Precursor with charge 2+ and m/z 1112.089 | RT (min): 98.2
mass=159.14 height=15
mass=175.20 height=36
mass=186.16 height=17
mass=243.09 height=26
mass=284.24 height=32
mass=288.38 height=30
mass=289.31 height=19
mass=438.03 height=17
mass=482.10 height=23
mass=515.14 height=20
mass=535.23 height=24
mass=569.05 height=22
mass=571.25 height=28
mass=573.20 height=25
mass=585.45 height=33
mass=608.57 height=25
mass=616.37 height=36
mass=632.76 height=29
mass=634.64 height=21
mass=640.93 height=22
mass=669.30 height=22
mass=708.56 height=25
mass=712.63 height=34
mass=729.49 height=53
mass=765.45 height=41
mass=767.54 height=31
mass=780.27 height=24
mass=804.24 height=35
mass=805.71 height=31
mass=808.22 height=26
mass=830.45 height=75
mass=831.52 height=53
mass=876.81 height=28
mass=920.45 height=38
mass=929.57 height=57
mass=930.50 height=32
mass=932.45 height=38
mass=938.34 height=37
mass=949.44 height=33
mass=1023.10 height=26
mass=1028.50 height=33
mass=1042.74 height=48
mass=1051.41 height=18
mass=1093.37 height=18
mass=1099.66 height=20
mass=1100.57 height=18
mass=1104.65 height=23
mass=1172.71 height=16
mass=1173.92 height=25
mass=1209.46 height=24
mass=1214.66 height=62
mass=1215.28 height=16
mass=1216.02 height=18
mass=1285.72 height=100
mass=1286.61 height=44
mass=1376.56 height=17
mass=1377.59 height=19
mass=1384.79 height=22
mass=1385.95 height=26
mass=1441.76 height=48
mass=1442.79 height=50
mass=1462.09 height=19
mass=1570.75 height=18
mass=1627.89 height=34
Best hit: VLNGPDGEGVADAVVTLNNQIK
Conf.: 0.99
Modified residues: none
Formula: C95H159N27O34
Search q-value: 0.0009
Protein match: BOS complex subunit NOMO1 (nomo, X1WEJ6)
Taxon: Danio rerio
Measured neutral mass: 2222.163 Da
Residues whose order the peaks leave open: V1-N3, G4-D6, N18-K22
Fragment annotation: 616.37 -> y5; 729.49 -> y6; 830.45 -> y7; 920.45 -> b10-18 or y18^2; 929.57 -> y8; 930.50 -> y8 13C; 938.34 -> b10; 949.44 -> y19^2; 1028.50 -> y9; 1099.66 -> y10; 1100.57 -> y10 13C; 1214.66 -> y11; 1285.72 -> y12; 1286.61 -> y12 13C; 1384.79 -> y13; 1441.76 -> y14; 1442.79 -> y14 13C; 1570.75 -> y15; 1627.89 -> y16

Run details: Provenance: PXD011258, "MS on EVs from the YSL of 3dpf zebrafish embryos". This sample is of Danio rerio origin. The sample: material: extracellular vesicles. The protein sample was treated with trypsin for digestion. Instrument: LTQ Orbitrap, HCD. Fragment tolerance: 0.5 m/z.